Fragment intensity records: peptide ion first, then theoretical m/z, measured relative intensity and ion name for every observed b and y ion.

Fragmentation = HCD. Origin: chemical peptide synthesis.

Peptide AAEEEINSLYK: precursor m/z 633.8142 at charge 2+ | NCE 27
143.08, 100.0 b2 | 147.11, 23.0 y1 | 272.12, 44.0 b3 | 310.18, 46.0 y2 | 369.21, 2.0 y6^2 | 401.17, 20.0 b4 | 423.26, 12.0 y3 | 433.73, 3.0 y7^2 | 498.26, 3.0 y8^2 | 510.29, 36.0 y4 |
530.21, 19.0 b5 | 562.78, 11.0 y9^2 | 598.30, 8.0 y10^2 | 624.34, 98.0 y5 | 643.29, 7.0 b6 | 737.42, 83.0 y6 | 757.34, 1.0 b7 | 844.37, 2.0 b8 | 866.46, 90.0 y7 | 957.45, 2.0 b9 |
995.50, 97.0 y8 | 1120.52, 1.0 b10 | 1124.55, 55.0 y9 | 1195.58, 5.0 y10

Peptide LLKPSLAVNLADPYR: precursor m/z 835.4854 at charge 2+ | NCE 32
175.12, 4.0 y1 | 227.18, 5.0 b2 | 355.27, 2.0 b3 | 435.24, 66.0 y3 | 452.32, 2.0 b4 | 550.26, 3.0 y4 | 621.30, 4.0 y5 | 652.44, 2.0 b6 | 658.35, 7.0 y12^2 | 722.40, 26.0 y13^2 |
723.48, 2.0 b7 | 734.38, 3.0 y6 | 822.54, 1.0 b8 | 848.43, 9.0 y7 | 947.49, 8.0 y8 | 1018.53, 12.0 y9 | 1131.62, 4.0 y10 | 1218.65, 8.0 y11 | 1235.74, 4.0 b12 | 1315.70, 100.0 y12 |
1443.80, 2.0 y13

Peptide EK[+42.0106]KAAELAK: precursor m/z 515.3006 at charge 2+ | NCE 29
147.11, 100.0 y1 | 218.15, 23.0 y2 | 300.16, 15.0 b2 | 331.23, 16.0 y3 | 428.25, 3.0 b3 | 450.78, 36.0 y8^2 | 531.31, 15.0 y5 | 602.35, 39.0 y6 | 730.45, 32.0 y7 | 883.49, 12.0 b8

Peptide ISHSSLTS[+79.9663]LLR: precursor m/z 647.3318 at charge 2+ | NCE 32
175.12, 70.0 y1 | 201.12, 37.0 b2 | 288.20, 15.0 y2 | 338.18, 100.0 b3 | 401.29, 32.0 y3 | 425.21, 50.0 b4 | 512.25, 26.0 b5 | 547.27, 89.0 y9^2 | 568.29, 10.0 y4 | 590.79, 48.0 y10^2 |
625.33, 17.0 b6 | 669.33, 11.0 y5 | 782.42, 10.0 y6 | 869.45, 47.0 y7 | 956.48, 86.0 y8 | 1093.54, 11.0 y9

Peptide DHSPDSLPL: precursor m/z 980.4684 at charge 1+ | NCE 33
229.15, 29.0 y2 | 253.09, 68.0 b2 | 340.13, 100.0 b3 | 552.20, 14.0 b5 | 639.24, 21.0 b6 | 641.35, 11.0 y6 | 752.32, 30.0 b7

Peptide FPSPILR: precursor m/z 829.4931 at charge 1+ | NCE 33
175.12, 100.0 y1 | 245.13, 16.0 b2 | 332.16, 20.0 b3 | 429.21, 13.0 b4 | 498.34, 34.0 y4 | 542.30, 26.0 b5 | 585.37, 17.0 y5 | 655.38, 17.0 b6

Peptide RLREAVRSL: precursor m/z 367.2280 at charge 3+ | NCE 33
132.10, 38.0 y1 | 213.65, 51.0 b3^2 | 219.13, 26.0 y2 | 270.19, 50.0 b2 | 278.17, 32.0 b4^2 | 313.69, 43.0 b5^2 | 363.22, 60.0 b6^2 | 375.24, 48.0 y3 | 415.75, 80.0 y7^2 | 441.28, 9.0 b7^2 |
472.29, 100.0 y8^2 | 474.30, 83.0 y4 | 545.34, 77.0 y5 | 674.38, 47.0 y6 | 725.44, 8.0 b6

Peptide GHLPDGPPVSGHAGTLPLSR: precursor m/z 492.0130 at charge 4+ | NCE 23
195.09, 3.0 b2 | 236.65, 11.0 y4^2 | 262.15, 1.0 y2 | 289.14, 2.0 b6^2 | 308.17, 8.0 b3 | 337.67, 9.0 b7^2 | 375.24, 2.0 y3 | 386.19, 5.0 b8^2 | 431.24, 3.0 y13^3 | 463.59, 9.0 y14^3 |
472.29, 13.0 y4 | 476.27, 2.0 y9^2 | 504.78, 2.0 y10^2 | 520.25, 1.0 b5 | 548.30, 16.0 y11^2 | 553.29, 2.0 y17^3 | 577.27, 44.0 b6 | 597.83, 11.0 y12^2 | 646.36, 100.0 y13^2 | 674.33, 2.0 b7 |
690.84, 6.0 b15^2 | 694.89, 1.0 y14^2 | 743.44, 3.0 y7 | 747.38, 3.0 b16^2 | 814.48, 3.0 y8